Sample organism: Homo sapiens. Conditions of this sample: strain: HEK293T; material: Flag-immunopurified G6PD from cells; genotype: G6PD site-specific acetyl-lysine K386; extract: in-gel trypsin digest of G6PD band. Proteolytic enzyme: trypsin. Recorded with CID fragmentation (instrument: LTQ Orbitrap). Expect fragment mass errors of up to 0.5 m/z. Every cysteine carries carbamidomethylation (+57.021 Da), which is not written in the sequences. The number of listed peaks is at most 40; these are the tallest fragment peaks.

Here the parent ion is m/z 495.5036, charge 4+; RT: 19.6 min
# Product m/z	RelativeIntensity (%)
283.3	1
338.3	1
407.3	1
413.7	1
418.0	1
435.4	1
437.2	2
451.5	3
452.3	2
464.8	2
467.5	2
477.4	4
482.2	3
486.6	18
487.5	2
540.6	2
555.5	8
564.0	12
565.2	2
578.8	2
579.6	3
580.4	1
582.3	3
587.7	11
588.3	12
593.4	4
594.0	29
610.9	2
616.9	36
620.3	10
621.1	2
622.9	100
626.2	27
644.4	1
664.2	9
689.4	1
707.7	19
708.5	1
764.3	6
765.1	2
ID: LSNHISSLFREDQ[+0.9840]IYR [80%]
Interpreted peaks: y8²⁺ at 564.0, y10²⁺ +SL at 664.2, y11²⁺ +S at 707.7, y12²⁺ +I at 764.3, y14³⁺ +NH at 594.0, y15³⁺ +S at 622.9, y15-H2O³⁺ at 616.9